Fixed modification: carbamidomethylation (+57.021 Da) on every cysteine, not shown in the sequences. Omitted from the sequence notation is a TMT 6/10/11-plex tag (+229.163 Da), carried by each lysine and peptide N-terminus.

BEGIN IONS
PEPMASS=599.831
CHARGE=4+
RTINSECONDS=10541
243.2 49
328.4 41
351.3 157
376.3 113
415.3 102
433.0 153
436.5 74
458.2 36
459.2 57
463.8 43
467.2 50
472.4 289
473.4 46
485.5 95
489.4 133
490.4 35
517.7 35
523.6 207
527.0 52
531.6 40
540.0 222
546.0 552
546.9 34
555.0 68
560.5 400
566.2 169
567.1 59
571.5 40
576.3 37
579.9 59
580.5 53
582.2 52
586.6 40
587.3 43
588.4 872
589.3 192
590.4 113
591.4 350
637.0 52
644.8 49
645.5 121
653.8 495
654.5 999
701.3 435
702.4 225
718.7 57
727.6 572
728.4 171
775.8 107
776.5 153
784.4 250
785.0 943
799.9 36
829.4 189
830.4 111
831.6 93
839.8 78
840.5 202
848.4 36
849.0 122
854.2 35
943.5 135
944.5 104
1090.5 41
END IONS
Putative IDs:
* NDEIQNFIDTLHHTLK (very strong)
Modifications: only the fixed ones; Formula: C101[13C]8H172N26[15N]2O32; Matched intensity: 57%; Bond coverage: 10 of 15; Protein: FSD1-like protein (FSD1L, Q9BXM9); Measured neutral mass: 2395.295 Da; Residues whose order the peaks leave open: N1-D2, I8-D9, T10-L11, H12-T14
Labelled peaks: 376.3 (y1), 489.4 (y2), 433.0 (y5++), 540.0 (y7++), 653.8 (y9++), 485.5 (y10+++), 784.4 (y11++), 523.6 (y11+++), 566.2 (y12+++), 459.2 (b2), 588.4 (b3), 701.3 (b4), 351.3 (b4++), 829.4 (b5), 415.3 (b5++), 943.5 (b6), 1090.5 (b7), 546.0 (b7++), 560.5 (a3), 472.4 (y2-NH3 or b6++), 727.6 (y4 or y10++), 490.4 (y2 13C), 589.3 (b3 13C), 702.4 (b4 13C), 830.4 (b5 13C), 944.5 (b6 13C)

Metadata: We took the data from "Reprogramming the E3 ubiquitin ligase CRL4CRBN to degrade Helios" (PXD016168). Origin (species): Homo sapiens. Recorded for this sample: run type: fraction series; strain: Jurkat; material: cells; health: T-cell acute lymphoblastic leukemia cell line; time: 4 hours; tmt channels: vehicle (DMSO) x3, ALV1 1 µM, ALV2 1 µM; fraction: 4. The digestion used trypsin. Tandem mass spectra were obtained on Orbitrap Fusion Lumos by means of CID fragmentation. The fragment scans are low resolution (about ±0.5 m/z).